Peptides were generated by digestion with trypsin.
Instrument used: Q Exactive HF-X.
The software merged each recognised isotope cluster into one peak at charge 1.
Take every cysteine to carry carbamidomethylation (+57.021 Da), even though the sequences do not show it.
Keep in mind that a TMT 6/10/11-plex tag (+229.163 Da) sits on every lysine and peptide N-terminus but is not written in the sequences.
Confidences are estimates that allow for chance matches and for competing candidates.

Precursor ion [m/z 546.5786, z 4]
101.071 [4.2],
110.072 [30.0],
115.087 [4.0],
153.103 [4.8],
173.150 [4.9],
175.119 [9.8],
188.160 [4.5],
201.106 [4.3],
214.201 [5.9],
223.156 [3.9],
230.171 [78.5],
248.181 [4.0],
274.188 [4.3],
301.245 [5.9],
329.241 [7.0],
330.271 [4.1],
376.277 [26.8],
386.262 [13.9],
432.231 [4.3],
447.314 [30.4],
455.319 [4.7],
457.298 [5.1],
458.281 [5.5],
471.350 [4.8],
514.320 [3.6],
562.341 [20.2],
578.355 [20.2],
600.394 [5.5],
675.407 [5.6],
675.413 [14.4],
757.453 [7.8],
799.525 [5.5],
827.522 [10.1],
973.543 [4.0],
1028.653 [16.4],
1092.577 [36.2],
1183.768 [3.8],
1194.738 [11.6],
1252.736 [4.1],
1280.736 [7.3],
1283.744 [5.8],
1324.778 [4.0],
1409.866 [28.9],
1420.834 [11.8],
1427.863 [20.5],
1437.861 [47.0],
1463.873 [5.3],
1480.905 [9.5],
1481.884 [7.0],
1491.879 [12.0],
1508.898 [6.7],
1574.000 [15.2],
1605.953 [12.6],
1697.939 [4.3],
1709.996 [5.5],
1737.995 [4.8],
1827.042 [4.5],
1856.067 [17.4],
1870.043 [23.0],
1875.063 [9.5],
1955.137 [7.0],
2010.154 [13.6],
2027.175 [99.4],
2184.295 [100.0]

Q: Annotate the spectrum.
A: 376.28 -> y1 +K, 447.31 -> y2 +A, 578.36 -> y3 +M, 675.41 -> y4 +P, 329.24 -> b1 +V, 386.26 -> b2 +G, 457.30 -> b3 +A, 514.32 -> b4 +G, 757.45 -> b6 +SR, 1437.86 -> b10, 1508.90 -> b11 +A, 1605.95 -> b12 +P, 1710.00 -> y12-NH3, 1194.74 -> b8-NH3, 1420.83 -> b10-NH3, 1491.88 -> b11-NH3, 301.25 -> a1, 1409.87 -> a10, 1480.91 -> a11, 230.17 -> cleaved tag

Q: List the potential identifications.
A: VGAGSRPKPEAPMAK
How sure: 0.99
Other possibilities: none in contention

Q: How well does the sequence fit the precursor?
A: The m/z calculates to 546.5789, so the error is -0.5 ppm.

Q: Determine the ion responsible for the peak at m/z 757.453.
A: m/z 757.453, ion b6, the first 6 residues (VGAGSR), charge 1+.

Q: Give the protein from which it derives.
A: MICAL-like protein 2 (MICALL2, Q8IY33), residues 548 to 562.

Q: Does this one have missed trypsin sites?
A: No missed cleavages.